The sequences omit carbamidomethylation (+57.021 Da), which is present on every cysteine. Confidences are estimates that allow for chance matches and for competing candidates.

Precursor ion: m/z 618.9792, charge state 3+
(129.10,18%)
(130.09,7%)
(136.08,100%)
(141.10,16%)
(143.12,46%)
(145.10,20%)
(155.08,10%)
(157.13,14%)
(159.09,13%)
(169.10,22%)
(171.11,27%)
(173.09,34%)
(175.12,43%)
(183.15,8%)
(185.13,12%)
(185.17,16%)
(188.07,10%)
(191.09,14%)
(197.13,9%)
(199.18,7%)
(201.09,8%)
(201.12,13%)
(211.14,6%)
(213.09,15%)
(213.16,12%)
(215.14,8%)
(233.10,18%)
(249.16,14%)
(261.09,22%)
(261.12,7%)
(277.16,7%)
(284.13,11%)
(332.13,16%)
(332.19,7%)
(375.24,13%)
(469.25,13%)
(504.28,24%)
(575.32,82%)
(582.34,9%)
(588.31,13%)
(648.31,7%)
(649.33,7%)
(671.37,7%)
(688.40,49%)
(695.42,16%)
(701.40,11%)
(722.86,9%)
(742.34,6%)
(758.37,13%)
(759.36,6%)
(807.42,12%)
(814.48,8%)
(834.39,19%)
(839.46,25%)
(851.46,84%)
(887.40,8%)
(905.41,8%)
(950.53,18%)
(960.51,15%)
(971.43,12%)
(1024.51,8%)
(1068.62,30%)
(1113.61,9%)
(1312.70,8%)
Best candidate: AVSSNPDAYVYLAESIR
Match probability: 99%
Formula: C82H127N21O28 | Theoretical neutral mass: 1853.9159 Da | Precursor mass error: -0.1 ppm | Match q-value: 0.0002 | Protein: Demethylmenaquinone methyltransferase (ubiE3, A0ABY3Z3B0) | Residues: 161-177 | Taxon: Streptomyces rimosus | Precursor neutral mass: 1853.916 Da | Order taken from the database: A1-V2, S3-A8, S15-I16
Matched peaks: 136.08 is imm(Y); 851.46 is y7; 575.32 is y5; 688.40 is y6; 143.12 is a2; 175.12 is y1; 173.09 is internal AE-CO; 171.11 is b2; 504.28 is y4; 950.53 is y8; 213.09 is internal PD; 249.16 is internal YL-CO; 157.13 is internal LA-CO; 201.12 is internal SI; 375.24 is y3; 185.13 is internal LA; 284.13 is internal PDA; 201.09 is internal AE; 887.40 is b9-H2O; 905.41 is b9; 277.16 is internal YL; 671.37 is y6-NH3; 742.34 is b8

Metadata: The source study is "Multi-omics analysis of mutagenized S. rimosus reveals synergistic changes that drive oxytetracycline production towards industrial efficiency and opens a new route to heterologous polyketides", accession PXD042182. The biological source of the sample is Streptomyces rimosus subsp. rimosus. Recorded for this sample: material: cells. Peptides were produced with trypsin as the protease. Data acquired on Q Exactive HF. Fragments with a clear isotope pattern were recalculated as singly charged ions.